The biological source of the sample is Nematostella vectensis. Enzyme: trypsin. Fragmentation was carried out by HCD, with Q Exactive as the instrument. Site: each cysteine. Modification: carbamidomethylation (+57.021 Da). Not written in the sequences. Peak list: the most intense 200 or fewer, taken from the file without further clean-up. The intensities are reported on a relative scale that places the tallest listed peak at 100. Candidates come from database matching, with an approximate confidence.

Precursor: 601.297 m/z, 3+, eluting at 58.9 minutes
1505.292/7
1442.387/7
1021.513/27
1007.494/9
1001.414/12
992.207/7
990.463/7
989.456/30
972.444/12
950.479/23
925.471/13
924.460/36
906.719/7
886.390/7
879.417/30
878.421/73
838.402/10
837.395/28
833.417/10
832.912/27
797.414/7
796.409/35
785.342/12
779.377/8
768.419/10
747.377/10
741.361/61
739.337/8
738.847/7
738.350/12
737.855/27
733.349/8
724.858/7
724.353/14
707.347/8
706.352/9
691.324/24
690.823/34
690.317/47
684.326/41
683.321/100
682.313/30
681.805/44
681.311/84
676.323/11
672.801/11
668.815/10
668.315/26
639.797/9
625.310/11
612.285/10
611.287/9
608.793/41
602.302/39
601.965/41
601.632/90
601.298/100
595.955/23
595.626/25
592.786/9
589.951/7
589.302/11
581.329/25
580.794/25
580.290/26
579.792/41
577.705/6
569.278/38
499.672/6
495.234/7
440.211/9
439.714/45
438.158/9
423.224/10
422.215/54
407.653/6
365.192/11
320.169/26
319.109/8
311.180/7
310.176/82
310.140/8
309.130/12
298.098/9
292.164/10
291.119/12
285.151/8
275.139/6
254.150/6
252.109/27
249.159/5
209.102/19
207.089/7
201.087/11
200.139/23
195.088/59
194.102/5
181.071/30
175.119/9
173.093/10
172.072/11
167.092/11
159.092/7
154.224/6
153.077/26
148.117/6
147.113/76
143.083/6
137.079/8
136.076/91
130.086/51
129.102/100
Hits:
1) HGNLFNIQHCGTIYK (prob. 0.99)
Modified residues: only the fixed ones | Elemental formula: C80H120N24O22S | Theoretical neutral mass: 1800.8730 Da | Explained intensity: 69% | Bonds covered: 14 of 14 | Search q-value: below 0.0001 | Protein match: Propionyl-CoA carboxylase alpha chain, mitochondrial (NEMVEDRAFT_v1g171935, A7SLP5) | Position in protein: 598-612 | Measured neutral mass: 1800.869 Da | Order taken from the database: none
Assigned peaks: 129.102 = y1-18; 130.086 = y1-17; 136.076 = Imm-Y; 137.079 = Imm-Y 13C; 147.113 = y1; 148.117 = y1 13C; 167.092 = a2; 172.072 = internal GN; 195.088 = b2; 291.119 = b3-18; 292.164 = y2-18; 298.098 = internal HC; 309.130 = b3; 310.176 = y2; 311.180 = y2 13C; 319.109 = internal CGT; 422.215 = b4; 439.714 = y7^2; 440.211 = y7^2 13C; 495.234 = y8-17^2; 569.278 = b5; 581.329 = y5; 595.626 = p-17^3; 601.298 = p^3; 601.632 = p^3 13C; 601.965 = p^3 13C2; 602.302 = p^3 13C3; 608.793 = y10-17^2; 611.287 = b10^2; 639.797 = b11^2; 681.311 = b12-18^2; 683.321 = b6; 684.326 = b6 13C; 690.317 = b12^2; 690.823 = b12^2 13C; 691.324 = b12^2 13C2; 737.855 = b13-18^2; 738.350 = b13-18^2 13C; 738.847 = b13-18^2 13C2; 741.361 = y6; 747.377 = y12^2; 768.419 = a7; 779.377 = b7-17; 796.409 = b7; 797.414 = b7 13C; 832.912 = y14^2; 833.417 = y14^2 13C; 878.421 = y7; 879.417 = y7 13C; 924.460 = b8; 925.471 = b8 13C; 989.456 = y8-17; 990.463 = y8-17 13C